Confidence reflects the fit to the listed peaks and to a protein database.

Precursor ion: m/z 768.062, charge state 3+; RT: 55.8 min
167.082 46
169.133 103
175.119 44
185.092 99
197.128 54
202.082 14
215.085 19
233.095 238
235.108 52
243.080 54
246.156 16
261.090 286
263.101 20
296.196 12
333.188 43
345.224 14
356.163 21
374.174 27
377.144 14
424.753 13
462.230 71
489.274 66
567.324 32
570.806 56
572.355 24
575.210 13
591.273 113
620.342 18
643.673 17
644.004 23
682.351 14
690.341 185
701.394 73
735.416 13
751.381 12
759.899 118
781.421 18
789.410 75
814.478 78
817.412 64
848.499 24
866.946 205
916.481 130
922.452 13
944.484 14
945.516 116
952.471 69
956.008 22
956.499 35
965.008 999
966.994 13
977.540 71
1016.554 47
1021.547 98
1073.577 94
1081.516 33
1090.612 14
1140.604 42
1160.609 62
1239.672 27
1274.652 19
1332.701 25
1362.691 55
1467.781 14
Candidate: EMLPVVDRPAIEYVVEEASR, 99%
Modifications: none
Elemental formula: C101H164N26O33S
Calculated monoisotopic mass: 2301.1675 Da
Matched intensity: 72%
Backbone bonds with an ion: 15 of 19
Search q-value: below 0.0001
Protein's organism: Frankia alni
Precursor neutral mass: 2301.164 Da
Order not fixed by the main ion series: E1-M2, P9-I11, A18-S19
Matched peaks:
mz,ion
965.008,y17 2+
261.090,b2
233.095,a2
866.946,y15 2+
690.341,y6
916.481,y16 2+
759.899,y13 2+
591.273,y5
169.133,int(PV-CO)
1021.547,y18 2+
789.410,y7
462.230,y4
952.471,y8
817.412,y14 2+
1362.691,y12
197.128,int(PV)
243.080,b2-H2O
175.119,y1
333.188,y3
956.499,y17-NH3 2+
1081.516,y9
567.324,int(PVVDR)
374.174,b3
1332.701,b12-H2O
644.004,y17 3+ isotope
956.008,y17-H2O 2+
356.163,b3-H2O
643.673,y17 3+
751.381,y13-NH3 2+
296.196,int(PVV)

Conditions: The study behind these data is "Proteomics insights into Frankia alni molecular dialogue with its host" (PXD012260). The sample derives from Frankia alni ACN14a. Sample details: strain: ACN14a. The enzyme used for digestion was trypsin. The data come from Q Exactive.